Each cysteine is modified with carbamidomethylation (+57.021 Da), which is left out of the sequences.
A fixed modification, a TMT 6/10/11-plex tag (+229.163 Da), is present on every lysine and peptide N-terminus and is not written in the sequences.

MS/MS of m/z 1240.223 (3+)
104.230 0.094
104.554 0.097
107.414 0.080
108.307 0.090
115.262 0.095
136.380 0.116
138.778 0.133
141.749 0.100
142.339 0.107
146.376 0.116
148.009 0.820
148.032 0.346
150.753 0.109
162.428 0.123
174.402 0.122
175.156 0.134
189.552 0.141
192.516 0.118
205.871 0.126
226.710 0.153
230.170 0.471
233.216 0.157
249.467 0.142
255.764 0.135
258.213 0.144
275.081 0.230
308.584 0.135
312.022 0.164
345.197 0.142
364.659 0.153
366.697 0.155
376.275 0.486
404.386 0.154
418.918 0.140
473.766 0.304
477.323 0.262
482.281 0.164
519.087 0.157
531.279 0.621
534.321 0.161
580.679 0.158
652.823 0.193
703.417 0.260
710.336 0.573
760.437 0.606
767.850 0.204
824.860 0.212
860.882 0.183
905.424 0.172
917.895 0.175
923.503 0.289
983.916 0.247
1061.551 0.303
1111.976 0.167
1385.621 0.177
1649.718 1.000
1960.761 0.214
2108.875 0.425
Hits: {"DKEDDGGEDDDANCNLICGDEYGPETK": "99%"}
PTMs: only the fixed ones; Elemental formula: C143[13C]12H239N36[15N]3O62S2; Cleavages seen: 15 of 26; Protein: ATP-dependent RNA helicase A (Dhx9, O70133); Protein positions: 597-623; Taxon: Mus musculus; Observed mass: 3717.647 Da
Explained peaks: 1649.718 is b11, 531.279 is b5^2, 760.437 is y5, 710.336 is b9^2, 376.275 is y1, 230.170 is intact tag, 2108.875 is b15, 473.766 is b4^2, 1061.551 is b5, 923.503 is y6, 477.323 is y2, 703.417 is y4, 275.081 is internal-NC, 767.850 is b10^2, 652.823 is b8^2, 860.882 is b12^2, 917.895 is b13^2, 345.197 is b1

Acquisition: Material from Mus musculus was analysed. Organ cryosections UV-crosslinked (254 nm) or not, lysed, poly(A) RNPs captured on LNA2.T beads and RNase-eluted; SP3 digestion, TMT10plex labelling, high-pH fractionation; nano-LC C18 on Orbitrap Fusion Lumos, positive DDA. Cleaved with trypsin. Note that the instrument was Orbitrap Fusion Lumos.